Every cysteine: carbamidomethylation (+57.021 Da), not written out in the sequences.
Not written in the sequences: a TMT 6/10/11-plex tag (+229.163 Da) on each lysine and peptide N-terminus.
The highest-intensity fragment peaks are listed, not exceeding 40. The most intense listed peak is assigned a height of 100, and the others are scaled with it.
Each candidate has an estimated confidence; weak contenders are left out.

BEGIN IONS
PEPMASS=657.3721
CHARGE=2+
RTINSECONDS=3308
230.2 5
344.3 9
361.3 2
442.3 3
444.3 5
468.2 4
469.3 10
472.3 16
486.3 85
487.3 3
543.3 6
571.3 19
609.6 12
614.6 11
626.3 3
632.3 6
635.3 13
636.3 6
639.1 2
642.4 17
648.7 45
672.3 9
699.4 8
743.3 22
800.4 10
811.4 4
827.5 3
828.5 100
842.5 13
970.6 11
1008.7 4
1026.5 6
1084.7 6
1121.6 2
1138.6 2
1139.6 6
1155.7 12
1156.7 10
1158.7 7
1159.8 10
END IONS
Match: NQVAGEPTIR
Confidence: 0.99
PTMs: only the fixed ones; Monoisotopic mass: 1312.7302 Da; Precursor mass error: -0.4 ppm; Backbone bonds with an ion: 8 of 9; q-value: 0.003; From protein: Autophagy-related protein 27 (PAPYR_4120, A0ABQ8UKJ7); Residues: 141-150; Species: Paratrimastix pyriformis; Precursor neutral mass: 1312.730 Da; Termini: one end was not made by the enzyme
Fragment matches: b1 at 344.3, a2 at 444.3, y4-H2O at 468.2, y4-NH3 at 469.3, b2 at 472.3, y4 at 486.3, y4 iso1 at 487.3, a3 at 543.3, b3 at 571.3, b4 at 642.4, precursor-H2O++ at 648.7, y6 at 672.3, b5 at 699.4, y7 at 743.3, b6-NH3 at 811.4, b6 at 828.5, y8 at 842.5, y9 at 970.6, b8-H2O at 1008.7, b8 at 1026.5, b9-H2O at 1121.6, b9 at 1139.6

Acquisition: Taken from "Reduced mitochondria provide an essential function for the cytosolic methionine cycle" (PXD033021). Sample species: Paratrimastix pyriformis. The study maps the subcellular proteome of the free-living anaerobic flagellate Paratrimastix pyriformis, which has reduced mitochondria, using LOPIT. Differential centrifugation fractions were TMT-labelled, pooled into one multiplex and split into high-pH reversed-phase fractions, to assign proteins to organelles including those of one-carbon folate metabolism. Sample details: material: cells; tmt channels: differential centrifugation subcellular fractions (LOPIT). Enzymatic digestion was performed using trypsin. The spectra come from Orbitrap Fusion, and fragmentation was by CID. MS2 resolution: low (0.5 m/z tolerance).